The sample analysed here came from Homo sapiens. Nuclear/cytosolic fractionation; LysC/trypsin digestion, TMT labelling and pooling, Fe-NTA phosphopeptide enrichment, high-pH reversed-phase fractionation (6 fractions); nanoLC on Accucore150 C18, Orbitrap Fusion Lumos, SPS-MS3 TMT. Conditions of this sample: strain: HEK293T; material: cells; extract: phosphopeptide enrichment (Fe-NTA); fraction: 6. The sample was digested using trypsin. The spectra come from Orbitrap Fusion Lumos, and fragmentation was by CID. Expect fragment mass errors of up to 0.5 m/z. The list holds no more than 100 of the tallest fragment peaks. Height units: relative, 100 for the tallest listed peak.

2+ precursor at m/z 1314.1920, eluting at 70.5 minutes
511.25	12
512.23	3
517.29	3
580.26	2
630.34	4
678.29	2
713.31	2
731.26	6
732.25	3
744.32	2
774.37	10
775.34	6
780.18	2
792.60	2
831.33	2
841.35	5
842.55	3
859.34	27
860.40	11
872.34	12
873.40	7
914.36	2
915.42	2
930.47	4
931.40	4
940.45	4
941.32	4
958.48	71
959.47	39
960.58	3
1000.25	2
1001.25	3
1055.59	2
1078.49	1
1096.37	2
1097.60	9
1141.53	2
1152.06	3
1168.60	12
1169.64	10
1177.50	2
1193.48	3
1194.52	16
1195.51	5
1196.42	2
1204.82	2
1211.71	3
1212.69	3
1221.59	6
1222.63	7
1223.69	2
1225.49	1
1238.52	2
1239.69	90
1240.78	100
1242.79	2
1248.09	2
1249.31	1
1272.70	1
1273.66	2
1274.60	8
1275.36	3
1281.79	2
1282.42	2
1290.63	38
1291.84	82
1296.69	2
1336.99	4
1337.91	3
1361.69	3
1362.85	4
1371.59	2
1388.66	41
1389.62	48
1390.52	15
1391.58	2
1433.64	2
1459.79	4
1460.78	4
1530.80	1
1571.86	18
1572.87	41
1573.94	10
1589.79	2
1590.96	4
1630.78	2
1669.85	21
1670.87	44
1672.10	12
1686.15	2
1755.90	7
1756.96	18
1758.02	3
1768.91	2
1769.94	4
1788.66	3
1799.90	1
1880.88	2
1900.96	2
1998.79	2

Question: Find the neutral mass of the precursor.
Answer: In daltons, 2626.369, from (m/z − 1.00728) × 2.

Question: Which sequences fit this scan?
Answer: (tmt)-EGTLTQVPLAPPPPGAPPS(ph)PAPAR
Confidence: 0.99

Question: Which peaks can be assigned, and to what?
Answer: b10 1239.69 | y13 1291.84 | b7 958.48 | y18-H3PO4 1670.87 | y14 1388.66 | y16 1572.87 | b7 13C 959.47 | y14-H3PO4 1290.63 | b6 859.34 | y17 1669.85 | y17-H3PO4 1571.86 | y12 1194.52 | y5 511.25 | b9 1168.60 | y8 872.34 | b6 13C 860.40 | b9 13C 1169.64 | y16 13C 1573.94 | y8-H3PO4 774.37 | y11 or y22-H2O++ 1097.60 | y13-NH3 1274.60 | b16 1755.90 | b10-NH3 1222.63 | y8 13C 873.40 | b5 731.26 | b10-H2O 1221.59 | y7 775.34 | b6-H2O 841.35 | y12 13C 1195.51 | a7 930.47 | y15 13C 1460.78 | y15 1459.79 | b7-H2O 940.45 | b4 630.34 | a10 1211.71 | y13-H3PO4 1193.48 | y5 13C 512.23 | b5 13C 732.25 | b3 517.29 | y15-H3PO4 1361.69 | b8 1055.59 | b10-NH3 13C 1223.69 | y6 678.29 | y14-NH3 1371.59 | y12-NH3 1177.50 | y6-H3PO4 580.26 | b13 1530.80